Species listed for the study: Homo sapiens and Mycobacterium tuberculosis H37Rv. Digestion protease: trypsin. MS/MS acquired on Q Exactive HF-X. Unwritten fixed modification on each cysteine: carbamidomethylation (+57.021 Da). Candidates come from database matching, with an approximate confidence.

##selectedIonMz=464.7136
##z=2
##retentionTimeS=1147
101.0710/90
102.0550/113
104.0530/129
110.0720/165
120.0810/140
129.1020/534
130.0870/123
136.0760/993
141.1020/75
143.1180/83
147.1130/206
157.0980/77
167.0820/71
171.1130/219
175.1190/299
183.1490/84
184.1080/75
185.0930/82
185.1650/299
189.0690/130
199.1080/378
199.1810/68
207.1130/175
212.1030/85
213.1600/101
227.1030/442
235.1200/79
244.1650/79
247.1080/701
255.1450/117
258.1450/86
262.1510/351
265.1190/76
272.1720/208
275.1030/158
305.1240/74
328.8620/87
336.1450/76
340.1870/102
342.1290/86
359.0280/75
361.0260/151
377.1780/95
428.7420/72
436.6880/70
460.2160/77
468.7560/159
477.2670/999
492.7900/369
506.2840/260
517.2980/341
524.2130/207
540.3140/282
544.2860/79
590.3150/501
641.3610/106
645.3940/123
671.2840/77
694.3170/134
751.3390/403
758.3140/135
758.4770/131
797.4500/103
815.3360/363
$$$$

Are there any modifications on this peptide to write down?
Yes, as follows: oxidation on M5.

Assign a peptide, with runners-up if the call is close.
LGSFM[+15.9949]DSR (prob. 0.99)

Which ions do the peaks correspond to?
imm M	104.05
imm F	120.08
a2	143.12
b2	171.11
y1	175.12
b3	258.15
y2	262.15
y5²⁺	336.15
y3	377.18
y4-CH4SO	460.22
y4	524.21
y5	671.28
y6-CH4SO	694.32
y7-CH4SO	751.34
y6	758.31
y7	815.34

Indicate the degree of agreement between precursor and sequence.
The calculated m/z comes out at 464.7133, for an error of +0.7 ppm.

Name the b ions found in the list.
b2 and b3.

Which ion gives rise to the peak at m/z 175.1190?
Peak m/z 175.1190 -> y1: the last residue (R), charge 1+.